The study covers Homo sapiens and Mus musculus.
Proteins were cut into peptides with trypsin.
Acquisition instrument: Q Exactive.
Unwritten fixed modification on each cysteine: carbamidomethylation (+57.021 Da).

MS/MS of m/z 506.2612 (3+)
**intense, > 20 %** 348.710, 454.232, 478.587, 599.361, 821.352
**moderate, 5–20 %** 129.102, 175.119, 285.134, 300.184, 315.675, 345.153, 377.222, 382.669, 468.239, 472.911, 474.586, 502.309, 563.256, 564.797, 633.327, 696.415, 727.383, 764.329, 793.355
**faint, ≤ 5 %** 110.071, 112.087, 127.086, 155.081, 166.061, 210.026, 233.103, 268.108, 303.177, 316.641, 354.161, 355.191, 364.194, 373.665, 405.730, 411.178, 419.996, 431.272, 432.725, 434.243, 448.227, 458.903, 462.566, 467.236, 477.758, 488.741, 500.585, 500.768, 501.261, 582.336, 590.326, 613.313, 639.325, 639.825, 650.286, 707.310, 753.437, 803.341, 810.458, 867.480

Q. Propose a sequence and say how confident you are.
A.
1. RGFSDSGGGPPAKQR (confidence 99%)

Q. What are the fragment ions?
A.
599.361	y5
821.352	b9
348.710	y6²⁺
563.256	b5
696.415	y6
345.153	b7-H2O²⁺
793.355	a9
300.184	y5²⁺
175.119	y1
502.309	y4
382.669	b8²⁺
764.329	b8
377.222	y7²⁺
500.585	precursor-NH3³⁺
448.227	b4
405.730	y8²⁺
477.758	y10²⁺
127.086	int. GP-CO
316.641	b6-H2O²⁺
707.310	b7
431.272	y3
434.243	y9²⁺
810.458	y8
373.665	b8-H2O²⁺
582.336	y5-NH3
650.286	b6
303.177	y2
753.437	y7
155.081	int. GP
354.161	b7²⁺
112.087	R-NH3 immonium
411.178	b9²⁺
867.480	y9
803.341	b9-H2O

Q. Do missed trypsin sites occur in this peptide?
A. 2, on the C-terminal side of R1 and K13.

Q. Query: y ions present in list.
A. y1, y2, y3, y4, y5, y6, y7, y8, y9 and y10.

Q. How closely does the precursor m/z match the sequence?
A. Computed m/z 506.2587, giving +5.0 ppm error.